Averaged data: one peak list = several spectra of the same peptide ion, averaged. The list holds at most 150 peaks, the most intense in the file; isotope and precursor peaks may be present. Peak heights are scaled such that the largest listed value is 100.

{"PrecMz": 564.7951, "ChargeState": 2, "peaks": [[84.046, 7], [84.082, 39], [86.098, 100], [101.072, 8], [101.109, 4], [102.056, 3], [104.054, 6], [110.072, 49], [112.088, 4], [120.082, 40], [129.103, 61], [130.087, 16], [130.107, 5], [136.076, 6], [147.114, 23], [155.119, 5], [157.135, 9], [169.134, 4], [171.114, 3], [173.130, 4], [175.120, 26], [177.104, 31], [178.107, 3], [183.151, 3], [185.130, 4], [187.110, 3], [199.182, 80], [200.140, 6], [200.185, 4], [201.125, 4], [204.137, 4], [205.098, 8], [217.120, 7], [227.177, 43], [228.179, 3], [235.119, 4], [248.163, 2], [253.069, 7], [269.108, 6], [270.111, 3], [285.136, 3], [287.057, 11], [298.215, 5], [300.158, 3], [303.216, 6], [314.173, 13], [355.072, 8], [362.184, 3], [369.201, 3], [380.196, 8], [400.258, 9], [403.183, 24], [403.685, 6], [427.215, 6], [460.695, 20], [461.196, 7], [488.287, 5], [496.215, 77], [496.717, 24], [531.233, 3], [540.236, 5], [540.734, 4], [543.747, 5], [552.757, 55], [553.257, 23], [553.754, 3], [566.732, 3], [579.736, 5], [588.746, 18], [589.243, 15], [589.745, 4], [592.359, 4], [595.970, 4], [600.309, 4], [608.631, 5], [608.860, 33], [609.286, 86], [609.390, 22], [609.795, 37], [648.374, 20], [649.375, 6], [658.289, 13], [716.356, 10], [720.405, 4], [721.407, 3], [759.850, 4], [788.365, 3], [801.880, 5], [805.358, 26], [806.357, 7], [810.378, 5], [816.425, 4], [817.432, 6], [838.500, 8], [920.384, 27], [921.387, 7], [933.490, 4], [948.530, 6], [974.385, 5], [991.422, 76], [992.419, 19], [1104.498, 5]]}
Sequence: LLADEM(+15.99)HKR
Assignment confidence: 98%
Chemical formula: C47H81N15O15S; Calculated monoisotopic mass: 1127.5757 Da; Explained intensity: 26%; Bond coverage: 5 of 8
Interpreted peaks: 175.120 [y1], 303.216 [y2], 716.356 [y5], 227.177 [b2], 298.215 [b3], 199.182 [a2], 300.158 [int LAD], 84.046 [imm. E-H2O], 84.082 [imm. K-NH3], 86.098 [imm. L/I], 101.109 [imm. K], 102.056 [imm. E], 104.054 [imm. M], 110.072 [imm. H], 112.088 [imm. R-NH3], 200.185 [a2 isotope], 228.179 [b2 isotope]

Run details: The sample comes from Escherichia coli. Fragmented by HCD.